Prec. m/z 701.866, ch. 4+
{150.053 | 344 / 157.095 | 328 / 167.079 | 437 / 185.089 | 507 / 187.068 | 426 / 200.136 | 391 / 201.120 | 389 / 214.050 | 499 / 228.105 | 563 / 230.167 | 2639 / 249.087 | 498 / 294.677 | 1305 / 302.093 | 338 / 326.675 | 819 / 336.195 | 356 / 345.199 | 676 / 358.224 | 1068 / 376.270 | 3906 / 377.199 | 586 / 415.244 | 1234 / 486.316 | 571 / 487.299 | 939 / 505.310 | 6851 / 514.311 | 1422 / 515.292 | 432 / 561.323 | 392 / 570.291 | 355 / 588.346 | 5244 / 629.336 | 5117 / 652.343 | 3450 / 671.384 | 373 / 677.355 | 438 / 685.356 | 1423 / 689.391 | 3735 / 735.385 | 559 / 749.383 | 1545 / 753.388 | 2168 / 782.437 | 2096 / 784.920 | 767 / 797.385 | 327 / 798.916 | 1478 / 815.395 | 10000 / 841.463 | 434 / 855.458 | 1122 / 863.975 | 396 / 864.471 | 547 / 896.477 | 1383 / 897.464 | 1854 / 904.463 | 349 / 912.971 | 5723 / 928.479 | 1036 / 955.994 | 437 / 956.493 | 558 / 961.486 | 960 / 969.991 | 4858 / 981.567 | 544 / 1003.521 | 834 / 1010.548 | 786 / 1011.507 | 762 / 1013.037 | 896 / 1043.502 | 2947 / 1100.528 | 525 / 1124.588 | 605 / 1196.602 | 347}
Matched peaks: 376.270 [y1], 505.310 [y2], 652.343 [y3], 326.675 [y3++], 753.388 [y4], 377.199 [y4++], 358.224 [b1], 415.244 [b2], 514.311 [b3], 629.336 [b4], 815.395 [b6], 928.479 [b7], 1043.502 [b8], 1100.528 [b9], 685.356 [b11++], 749.383 [b12++], 798.916 [b13++], 855.458 [b14++], 912.971 [b15++], 969.991 [b16++], 487.299 [y2-H2O], 588.346 [y3-CH4SO], 294.677 [y3-CH4SO++], 689.391 [y4-CH4SO], 735.385 [y4-H2O], 345.199 [y4-CH4SO++], 797.385 [b6-H2O], 904.463 [b15-NH3++], 961.486 [b16-NH3++], 486.316 [a3], 157.095 [GV internal], 187.068 [DA internal], 249.087 [TM(ox) internal], 302.093 [DAD internal], 230.167 [whole tag]
Putative IDs:
  (tmt)-QGVDADIN(deam)GLRQVLDNLTM(ox)EK(tmt) - 99%
Monoisotopic mass: 2803.4792 Da | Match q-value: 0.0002 | Species: Homo sapiens

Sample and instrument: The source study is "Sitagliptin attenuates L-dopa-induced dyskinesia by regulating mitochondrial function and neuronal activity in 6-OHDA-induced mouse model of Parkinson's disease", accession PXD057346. The sample under study is from Mus musculus. Conditions of this sample: run type: fraction series; material: striatum; mixed conditions: vehicle + L-dopa and sitagliptin + L-dopa; fraction: fraction 01. Cleaved with trypsin. How were the spectra acquired? On Orbitrap Exploris 240, using HCD.